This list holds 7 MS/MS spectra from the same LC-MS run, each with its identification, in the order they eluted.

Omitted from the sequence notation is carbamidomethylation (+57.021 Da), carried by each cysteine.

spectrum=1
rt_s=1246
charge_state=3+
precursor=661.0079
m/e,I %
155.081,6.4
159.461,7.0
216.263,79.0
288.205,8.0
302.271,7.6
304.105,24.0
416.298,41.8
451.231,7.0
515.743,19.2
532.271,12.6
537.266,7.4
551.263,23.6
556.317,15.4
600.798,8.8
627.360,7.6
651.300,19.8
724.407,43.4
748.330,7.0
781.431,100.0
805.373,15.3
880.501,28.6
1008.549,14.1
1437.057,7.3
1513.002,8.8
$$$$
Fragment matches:
y6+ 556.317
y7+ 627.360
y8+ 724.407
y9+ 781.431
y10+ 880.501
y12+ 1008.549
b6+ 651.300
b8+ 805.373
b11++ 515.743
b12++ 551.263
b13++ 600.798
int. PG 155.081
int. PGPAGA 451.231
Match: HGNRGEPGPAGAVGPAGAVGPR, 0.90
Elemental formula: C83H133N31O26
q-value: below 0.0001
From protein: Collagen alpha-2(I) chain (COL1A2, P02465)
Residues: 973-994

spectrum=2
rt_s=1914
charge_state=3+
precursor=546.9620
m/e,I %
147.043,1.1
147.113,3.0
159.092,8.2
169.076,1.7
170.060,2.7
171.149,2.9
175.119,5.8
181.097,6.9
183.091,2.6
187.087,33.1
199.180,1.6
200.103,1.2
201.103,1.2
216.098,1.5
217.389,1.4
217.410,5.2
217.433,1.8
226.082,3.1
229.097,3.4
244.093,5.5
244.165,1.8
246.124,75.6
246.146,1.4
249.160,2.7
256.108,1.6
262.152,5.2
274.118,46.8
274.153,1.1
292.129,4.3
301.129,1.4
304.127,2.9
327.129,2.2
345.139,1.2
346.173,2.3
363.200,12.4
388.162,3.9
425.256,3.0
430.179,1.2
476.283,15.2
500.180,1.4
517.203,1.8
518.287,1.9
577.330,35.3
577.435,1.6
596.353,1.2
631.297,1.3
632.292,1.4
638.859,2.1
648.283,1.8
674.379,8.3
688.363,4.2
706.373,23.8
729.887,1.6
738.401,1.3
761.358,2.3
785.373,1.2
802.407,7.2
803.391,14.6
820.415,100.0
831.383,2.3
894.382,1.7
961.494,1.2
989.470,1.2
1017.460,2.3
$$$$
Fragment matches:
y1+ 175.119
y6+ 596.353
y8++ 425.256
y10++ 518.287
y12++ 638.859
y13++ 674.379
y14++ 738.401
b2+ 292.129
y14-NH3++ 729.887
b2-H2O+ 274.118
Match: YQAQLGEPRPGLGPR, 0.99
Elemental formula: C72H115N23O21
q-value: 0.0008
From protein: procollagen-proline 3-dioxygenase (P3H3, A0AAA9T1J2)
Residues: 351-365

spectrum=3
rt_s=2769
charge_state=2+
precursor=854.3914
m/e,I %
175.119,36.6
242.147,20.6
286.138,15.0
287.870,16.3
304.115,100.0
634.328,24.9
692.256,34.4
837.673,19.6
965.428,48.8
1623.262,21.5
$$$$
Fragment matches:
y1+ 175.119
y5+ 634.328
y8+ 965.428
b3+ 242.147
int. GID 286.138
Match: AGIDGESIGNCPFSQR, 0.90
Elemental formula: C70H110N22O26S
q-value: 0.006
From protein: Chloride intracellular channel protein 5 (CLIC5, P35526)
Residues: 207-222

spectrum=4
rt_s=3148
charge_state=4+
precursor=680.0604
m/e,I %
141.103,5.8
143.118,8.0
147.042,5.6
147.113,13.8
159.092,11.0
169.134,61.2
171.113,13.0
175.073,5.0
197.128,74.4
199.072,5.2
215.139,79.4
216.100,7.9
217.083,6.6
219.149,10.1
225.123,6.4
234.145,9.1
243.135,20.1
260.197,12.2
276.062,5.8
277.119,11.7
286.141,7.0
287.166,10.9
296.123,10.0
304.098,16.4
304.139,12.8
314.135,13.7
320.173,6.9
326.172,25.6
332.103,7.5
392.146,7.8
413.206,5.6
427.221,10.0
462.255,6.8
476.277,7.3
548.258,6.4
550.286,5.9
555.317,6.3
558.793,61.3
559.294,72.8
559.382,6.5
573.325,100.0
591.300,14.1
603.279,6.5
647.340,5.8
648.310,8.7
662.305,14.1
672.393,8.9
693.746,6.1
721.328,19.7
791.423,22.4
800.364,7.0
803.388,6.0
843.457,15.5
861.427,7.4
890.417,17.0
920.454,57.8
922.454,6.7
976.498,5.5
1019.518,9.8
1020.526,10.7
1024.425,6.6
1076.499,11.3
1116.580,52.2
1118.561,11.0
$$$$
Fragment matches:
y1+ 147.113
y2+ 260.197
y4+ 476.277
y5+ 573.325
y5++ 287.166
y6+ 672.393
y8+ 843.457
b2+ 320.173
b6+ 721.328
b11++ 662.305
b13++ 800.364
y5-H2O+ 555.317
int. PSE-H2O 296.123
int. PSE 314.135
int. CGN 332.103
int. FED 392.146
int. VPSE 413.206
int. PSEL 427.221
Match: YRDSAQKDDMIFEDCGNVPSELK, 0.90
Elemental formula: C114H177N31O42S2
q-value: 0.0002
From protein: Sodium/potassium-transporting ATPase subunit beta (ATP1B1, G3MWR4)
Residues: 112-134

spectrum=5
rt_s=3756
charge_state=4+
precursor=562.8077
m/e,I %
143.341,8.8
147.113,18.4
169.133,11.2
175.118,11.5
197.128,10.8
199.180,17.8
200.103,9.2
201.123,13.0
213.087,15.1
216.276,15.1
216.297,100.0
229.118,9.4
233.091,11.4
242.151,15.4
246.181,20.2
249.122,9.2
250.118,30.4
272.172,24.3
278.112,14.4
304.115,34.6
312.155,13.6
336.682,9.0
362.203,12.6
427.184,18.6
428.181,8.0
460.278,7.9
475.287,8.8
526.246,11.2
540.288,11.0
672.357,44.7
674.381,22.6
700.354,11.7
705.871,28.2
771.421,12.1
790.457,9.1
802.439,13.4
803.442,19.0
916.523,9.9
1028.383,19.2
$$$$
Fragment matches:
y1+ 147.113
y2+ 246.181
y4+ 460.278
y6+ 672.357
y6++ 336.682
y7+ 771.421
b2+ 197.128
b3+ 312.155
b5+ 526.246
a2+ 169.133
int. PDVD 427.184
Match: VPDVDIKGPKVDVDVPDVDVK, 0.90
Elemental formula: C100H166N24O34
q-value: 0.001
From protein: AHNAK nucleoprotein (AHNAK, A0A3Q1NE82)
Probably mixed in: LQAQLSELQAQLSQK (3+, m/z 562.31): b2+ 242.151, y3+ 362.203, y4+ 475.287, y6+ 674.381, y7+ 802.439

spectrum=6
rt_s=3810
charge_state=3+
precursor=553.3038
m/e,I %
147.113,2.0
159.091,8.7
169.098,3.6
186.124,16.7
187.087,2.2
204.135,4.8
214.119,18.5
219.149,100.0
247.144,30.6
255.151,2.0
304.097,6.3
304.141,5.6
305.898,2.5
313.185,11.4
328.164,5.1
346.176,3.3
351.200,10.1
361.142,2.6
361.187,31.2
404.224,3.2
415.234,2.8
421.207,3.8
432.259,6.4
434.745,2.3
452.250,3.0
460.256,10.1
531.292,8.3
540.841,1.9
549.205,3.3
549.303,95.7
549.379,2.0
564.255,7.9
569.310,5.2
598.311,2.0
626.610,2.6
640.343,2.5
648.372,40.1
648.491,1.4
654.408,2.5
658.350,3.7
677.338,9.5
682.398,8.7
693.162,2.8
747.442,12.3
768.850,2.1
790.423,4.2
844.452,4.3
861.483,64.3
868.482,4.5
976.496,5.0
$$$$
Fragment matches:
y4+ 404.224
y5+ 564.255
y6+ 677.338
y7+ 790.423
y8+ 976.496
b5+ 569.310
b6+ 682.398
b7+ 868.482
b7++ 434.745
a6+ 654.408
imm W 159.091
Match: RVNQAIWLLCTGAR, 0.90
Elemental formula: C72H120N24O19S
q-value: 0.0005
From protein: Small ribosomal subunit protein uS7 (RPS5, Q5E988)
Residues: 146-159

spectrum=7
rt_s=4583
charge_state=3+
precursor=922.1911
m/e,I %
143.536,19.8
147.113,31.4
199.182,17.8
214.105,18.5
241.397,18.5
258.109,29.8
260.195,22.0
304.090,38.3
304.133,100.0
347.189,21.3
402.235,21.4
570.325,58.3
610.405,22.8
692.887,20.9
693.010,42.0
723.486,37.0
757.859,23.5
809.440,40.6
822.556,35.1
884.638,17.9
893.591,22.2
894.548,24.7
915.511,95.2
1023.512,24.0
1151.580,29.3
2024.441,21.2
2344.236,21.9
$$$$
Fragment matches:
y1+ 147.113
y2+ 260.195
y8+ 915.511
b5+ 610.405
b6+ 723.486
b7+ 822.556
b8+ 893.591
y10-H2O++ 570.325
int. AEG 258.109
Match: RLNIIIVAEGAIDTQNKPITSEQIK, 0.90
Elemental formula: C121H210N34O39
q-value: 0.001
From protein: ATP-dependent 6-phosphofructokinase (PFKP, E1BCW3)
Residues: 384-408

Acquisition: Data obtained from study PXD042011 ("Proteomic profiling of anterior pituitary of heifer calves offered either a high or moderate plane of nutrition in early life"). The sample was prepared from Bos taurus. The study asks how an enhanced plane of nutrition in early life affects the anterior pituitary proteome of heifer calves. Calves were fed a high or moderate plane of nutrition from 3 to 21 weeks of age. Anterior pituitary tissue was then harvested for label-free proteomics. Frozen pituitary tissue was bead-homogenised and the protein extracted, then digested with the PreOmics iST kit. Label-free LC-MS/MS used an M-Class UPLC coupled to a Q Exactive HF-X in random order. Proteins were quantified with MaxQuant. Protein cleavage by trypsin. Precursor fragmentation: HCD.